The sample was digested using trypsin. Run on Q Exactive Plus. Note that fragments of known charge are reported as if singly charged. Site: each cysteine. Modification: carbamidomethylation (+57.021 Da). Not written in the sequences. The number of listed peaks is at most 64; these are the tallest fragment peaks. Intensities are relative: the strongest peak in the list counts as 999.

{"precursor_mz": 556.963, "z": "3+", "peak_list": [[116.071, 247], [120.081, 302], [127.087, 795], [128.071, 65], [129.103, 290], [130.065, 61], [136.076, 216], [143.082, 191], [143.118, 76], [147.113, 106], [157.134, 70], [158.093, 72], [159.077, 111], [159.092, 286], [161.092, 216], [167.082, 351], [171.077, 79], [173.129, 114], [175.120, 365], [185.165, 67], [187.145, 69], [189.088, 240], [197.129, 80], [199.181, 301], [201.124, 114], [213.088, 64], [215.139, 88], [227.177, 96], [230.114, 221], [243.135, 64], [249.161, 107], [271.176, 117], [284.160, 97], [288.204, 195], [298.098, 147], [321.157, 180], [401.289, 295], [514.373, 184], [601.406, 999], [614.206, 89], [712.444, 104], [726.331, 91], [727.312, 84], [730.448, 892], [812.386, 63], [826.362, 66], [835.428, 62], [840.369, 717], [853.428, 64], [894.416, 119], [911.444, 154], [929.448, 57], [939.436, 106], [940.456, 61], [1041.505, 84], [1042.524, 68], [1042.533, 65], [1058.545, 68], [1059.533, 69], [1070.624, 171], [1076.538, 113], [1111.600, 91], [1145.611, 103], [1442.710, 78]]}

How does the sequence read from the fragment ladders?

The precursor, m/z 556.963 with charge state 3+, has neutral mass 1667.867 Da.

y ladder, starting at 19.018 for water plus a proton, read from the C-terminus:
y1 175.120: +156.102 = R
y2 288.204: +113.084 = L/I
y3 401.289: +113.085 = L/I
y4 514.373: +113.084 = L/I
y5 601.406: +87.033 = S
y6 730.448: +129.042 = E
y? 1145.611: +415.163 = an unresolved gap
y? 1442.710: +297.099 = a gap, perhaps C(+57.02) + H
From the last y ion to the intact peptide (MH+): 226.16 = a gap consistent with L/I + L/I

b series from the N-terminal end, starting value H+ (1.007):
b2 227.177: +226.170 = a gap consistent with L/I + L/I
b? 726.331: +499.154 = an unresolved gap
b? 840.369: +114.038 = N
b? 939.436: +99.067 = V

Joining the ladders at b 726.331 and y 1145.611: 202.06 = a gap, perhaps A + M, or D + S

Putting the steps together: [226.170][297.099][202.06]NVESLLLR. This is not a full sequence. Leu and Ile weigh the same, so both are written L.

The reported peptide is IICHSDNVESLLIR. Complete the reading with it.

The gap of 226.170 is II, calculated 226.168.
The gap of 297.099 is C(cam)H, calculated 297.090.
The gap of 202.06 is SD, calculated 202.059.
The whole peptide comes to 1667.866 Da, against 1667.867 measured.

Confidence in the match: 99%
Annotation:
- 601.406: y5
- 730.448: y6
- 840.369: b7
- 175.120: y1
- 199.181: a2
- 401.289: y3
- 288.204: y2
- 514.373: y4
- 911.444: a8
- 298.098: int CH
- 271.176: y2-NH3
- 201.124: int SL
- 173.129: int SL-CO
- 939.436: b8
- 712.444: y6-H2O
- 1145.611: y10
- 227.177: b2
- 726.331: b6
- 1442.710: y12
- 158.093: y1-NH3